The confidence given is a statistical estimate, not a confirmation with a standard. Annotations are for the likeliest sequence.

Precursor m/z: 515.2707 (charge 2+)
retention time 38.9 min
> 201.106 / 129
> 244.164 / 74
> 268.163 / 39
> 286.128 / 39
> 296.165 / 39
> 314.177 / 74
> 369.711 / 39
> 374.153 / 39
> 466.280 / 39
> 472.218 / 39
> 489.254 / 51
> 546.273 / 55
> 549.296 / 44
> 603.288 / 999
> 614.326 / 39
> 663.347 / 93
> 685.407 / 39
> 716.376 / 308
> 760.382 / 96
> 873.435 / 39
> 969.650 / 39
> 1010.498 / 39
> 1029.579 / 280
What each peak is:
296.165: b3-H2O
314.177: b3
472.218: y4-NH3
546.273: y5
603.288: y6
716.376: y7
What it could be:
- EALLGGGEQR: 0.45
- EALIGGGEQR: 0.45
These differ only by I and L, which have the same mass.

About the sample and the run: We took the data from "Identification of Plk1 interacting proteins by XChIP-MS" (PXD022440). Origin (species): Xenopus laevis. Experimental condition: material: chromatin immunoprecipitate from sperm nuclei replicated in egg extract; extract: formaldehyde cross-linked chromatin immunoprecipitation, in-gel tryptic digest. Cleaved with trypsin. Analysis was carried out on TripleTOF 4600.